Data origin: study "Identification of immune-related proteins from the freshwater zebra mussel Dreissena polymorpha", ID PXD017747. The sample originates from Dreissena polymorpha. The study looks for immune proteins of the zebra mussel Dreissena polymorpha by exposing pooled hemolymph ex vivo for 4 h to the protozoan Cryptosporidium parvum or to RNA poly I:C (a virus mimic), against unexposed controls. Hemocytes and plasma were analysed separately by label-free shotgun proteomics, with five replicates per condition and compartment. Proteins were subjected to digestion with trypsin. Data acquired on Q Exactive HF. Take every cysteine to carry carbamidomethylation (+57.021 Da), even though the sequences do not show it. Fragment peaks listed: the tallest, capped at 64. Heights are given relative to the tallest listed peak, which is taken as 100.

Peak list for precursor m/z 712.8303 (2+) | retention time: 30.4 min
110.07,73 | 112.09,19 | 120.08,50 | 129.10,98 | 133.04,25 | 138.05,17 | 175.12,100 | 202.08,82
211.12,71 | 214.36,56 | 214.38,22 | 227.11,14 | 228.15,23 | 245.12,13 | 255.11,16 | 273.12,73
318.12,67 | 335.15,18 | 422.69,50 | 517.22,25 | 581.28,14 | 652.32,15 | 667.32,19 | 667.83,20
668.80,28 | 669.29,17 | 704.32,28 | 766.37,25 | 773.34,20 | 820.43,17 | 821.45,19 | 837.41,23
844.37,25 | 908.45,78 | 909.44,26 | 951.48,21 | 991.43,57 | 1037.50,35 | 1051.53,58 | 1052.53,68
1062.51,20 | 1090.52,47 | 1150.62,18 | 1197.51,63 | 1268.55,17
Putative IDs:
#1 ARCEAANAFVCR, probability 99%
Chemical formula: C57H93N21O18S2
Calculated monoisotopic mass: 1423.6449 Da
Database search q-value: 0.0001
Taxon: Dreissena polymorpha
Order not fixed by the main ion series: A1-R2
Peak labels: y1 (175.12), y8 (908.45), b2-NH3 (211.12), y2-NH3 (318.12), y10 (1197.51), b9 (991.43), b8++ (422.69), imm(F) (120.08), b10 (1090.52), y9 (1037.50), precursor-NH3++ (704.32), y11-NH3++ (668.80), b8 (844.37), b4 (517.22), y6 (766.37), imm(C(cam)) (133.04), y7 (837.41), b2 (228.15), a10 (1062.51), b7 (773.34), imm(R-NH3) (112.09), y2 (335.15), y5 (652.32), y4 (581.28)